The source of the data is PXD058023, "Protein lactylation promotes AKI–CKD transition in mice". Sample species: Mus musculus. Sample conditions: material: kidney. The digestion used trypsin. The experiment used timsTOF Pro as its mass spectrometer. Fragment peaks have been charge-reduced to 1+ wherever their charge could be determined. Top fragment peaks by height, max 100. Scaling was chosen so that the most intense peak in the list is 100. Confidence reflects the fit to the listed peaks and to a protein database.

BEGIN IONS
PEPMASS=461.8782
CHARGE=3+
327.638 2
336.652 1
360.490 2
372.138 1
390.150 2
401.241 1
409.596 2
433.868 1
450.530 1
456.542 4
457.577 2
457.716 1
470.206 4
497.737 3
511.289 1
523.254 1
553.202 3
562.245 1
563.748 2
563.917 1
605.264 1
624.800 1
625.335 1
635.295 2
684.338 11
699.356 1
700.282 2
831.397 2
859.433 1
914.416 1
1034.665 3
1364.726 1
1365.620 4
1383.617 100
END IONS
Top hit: DHHYFK[hydroxyisobutyryl]YC[Carbamidomethyl]K - 90%
PTMs: hydroxyisobutyrylation on K6 and carbamidomethylation on C8; Bonds covered: 4 of 8; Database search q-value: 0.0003; Protein match: COP9 signalosome complex subunit 5 (Cops5, O35864); Position in protein: 48-56; Taxon: Mus musculus
Interpreted peaks: precursor+ = 1383.617, y4+ = 684.338, y3+ = 470.206, y6++ = 497.737, b3+ = 390.150, y5+ = 831.397, b5+ = 700.282, b6++ = 457.716, b3-H2O+ = 372.138, b6+ = 914.416